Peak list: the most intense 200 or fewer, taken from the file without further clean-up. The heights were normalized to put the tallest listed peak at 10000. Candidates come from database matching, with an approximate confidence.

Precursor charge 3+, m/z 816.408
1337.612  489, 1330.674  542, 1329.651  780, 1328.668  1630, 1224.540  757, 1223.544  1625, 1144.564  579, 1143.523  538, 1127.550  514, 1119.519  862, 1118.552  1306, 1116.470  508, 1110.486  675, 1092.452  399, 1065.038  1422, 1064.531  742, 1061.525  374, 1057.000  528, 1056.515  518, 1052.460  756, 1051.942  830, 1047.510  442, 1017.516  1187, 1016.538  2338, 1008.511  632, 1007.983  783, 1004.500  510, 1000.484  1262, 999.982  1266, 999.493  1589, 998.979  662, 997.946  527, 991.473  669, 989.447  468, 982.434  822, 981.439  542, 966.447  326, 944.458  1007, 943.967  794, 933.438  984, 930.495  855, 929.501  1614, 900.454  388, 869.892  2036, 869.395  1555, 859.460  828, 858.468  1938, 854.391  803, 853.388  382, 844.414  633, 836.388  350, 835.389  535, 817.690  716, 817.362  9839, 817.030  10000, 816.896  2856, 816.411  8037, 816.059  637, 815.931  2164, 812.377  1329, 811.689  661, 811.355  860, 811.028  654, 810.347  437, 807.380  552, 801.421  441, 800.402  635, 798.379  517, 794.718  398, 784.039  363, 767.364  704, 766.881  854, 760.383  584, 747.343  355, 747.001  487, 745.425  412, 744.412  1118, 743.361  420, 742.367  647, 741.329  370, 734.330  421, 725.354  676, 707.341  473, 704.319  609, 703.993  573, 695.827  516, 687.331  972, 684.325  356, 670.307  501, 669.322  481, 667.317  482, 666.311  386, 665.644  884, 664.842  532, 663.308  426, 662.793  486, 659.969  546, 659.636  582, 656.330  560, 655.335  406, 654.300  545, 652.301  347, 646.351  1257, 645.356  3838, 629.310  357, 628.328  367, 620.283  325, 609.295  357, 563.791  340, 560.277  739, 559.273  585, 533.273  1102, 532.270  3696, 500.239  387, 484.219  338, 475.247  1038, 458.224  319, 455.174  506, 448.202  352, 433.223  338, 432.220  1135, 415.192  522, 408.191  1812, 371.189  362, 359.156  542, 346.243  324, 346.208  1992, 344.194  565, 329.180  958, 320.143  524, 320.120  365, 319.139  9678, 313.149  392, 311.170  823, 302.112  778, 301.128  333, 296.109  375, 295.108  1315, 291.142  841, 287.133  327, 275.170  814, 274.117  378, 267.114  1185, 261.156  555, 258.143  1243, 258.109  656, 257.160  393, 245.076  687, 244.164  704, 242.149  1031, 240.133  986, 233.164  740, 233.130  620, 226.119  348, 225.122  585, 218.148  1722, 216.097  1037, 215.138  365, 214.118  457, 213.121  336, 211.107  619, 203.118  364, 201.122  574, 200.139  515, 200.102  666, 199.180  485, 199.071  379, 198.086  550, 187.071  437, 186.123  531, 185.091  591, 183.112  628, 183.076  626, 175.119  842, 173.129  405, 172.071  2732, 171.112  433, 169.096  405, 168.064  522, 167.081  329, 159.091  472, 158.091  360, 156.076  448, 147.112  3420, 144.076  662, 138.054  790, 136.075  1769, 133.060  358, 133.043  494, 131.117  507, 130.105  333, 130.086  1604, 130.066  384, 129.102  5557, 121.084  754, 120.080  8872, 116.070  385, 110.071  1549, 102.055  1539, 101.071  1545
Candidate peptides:
- NGFIQSLKDDPSQ[+0.9840]SANVLGEAQK (confidence 60%)
- NGFIQSLKDDPSQSANVLGEAQK via the M+1 peak (confidence 20%)
Species: Staphylococcus aureus
Peak assignments (best match):
- 319.139: b3
- 120.080: Imm-F
- 129.102: y1-H2O
- 645.356: y6
- 532.270: y5
- 147.112: y1
- 172.071: b2
- 1016.538: y10
- 346.208: y3
- 858.468: y8
- 929.501: y9
- 130.086: y1-NH3
- 999.493: y10-NH3
- 101.071: Imm-Q
- 102.055: Imm-E
- 1065.038: y20++
- 1118.552: b10
- 999.982: y19-NH3++
- 1000.484: y19-NH3++ isotope
- 258.143: y2-NH3
- 432.220: b4
- 744.412: y7
- 533.273: y5 isotope
- 475.247: y4
- 216.097: internal-QS
- 242.149: internal-IQ
- 944.458: y18++
- 329.180: y3-NH3
- 291.142: a3
- 275.170: y2
- 1329.651: y13
- 302.112: b3-NH3
- 121.084: Imm-F isotope
- 233.164: internal-FI-CO
- 560.277: b5
- 200.102: internal-AQ
- 144.076: a2
- 258.109: internal-GEA
- 844.414: y16++
- 1008.511: y19++
- 183.112: internal-SL-H2O
- 185.091: internal-PS
- 760.383: b7
- 201.122: internal-SL
- 656.330: y13-H2O++
- 261.156: internal-FI
- 198.086: internal-QS-H2O
- 359.156: internal-KDD
- 835.389: y16-H2O++
- 186.123: internal-NV-CO
- 320.143: b3 isotope
- 415.192: b4-NH3
- 1056.515: y20-NH3++
- 1127.550: y11-H2O
- 707.341: b13-H2O++
- 214.118: internal-NV
- 187.071: internal-GE
- 171.112: internal-LG
- 743.361: b7-NH3
- 173.129: internal-SL-CO
- 257.160: y2-H2O
- 628.328: y6-NH3
- 371.189: internal-LGEA
- 629.310: b6-H2O
- 433.223: b4 isotope
- 130.105: y1-H2O isotope
- 301.128: b3-H2O
- 167.081: internal-PS-H2O
- 458.224: y4-NH3

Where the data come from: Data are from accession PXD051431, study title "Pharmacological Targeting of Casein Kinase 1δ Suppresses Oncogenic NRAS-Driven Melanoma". The biological material was derived from Homo sapiens. Protein cleavage by trypsin. Instrument and fragmentation method: Q Exactive, HCD.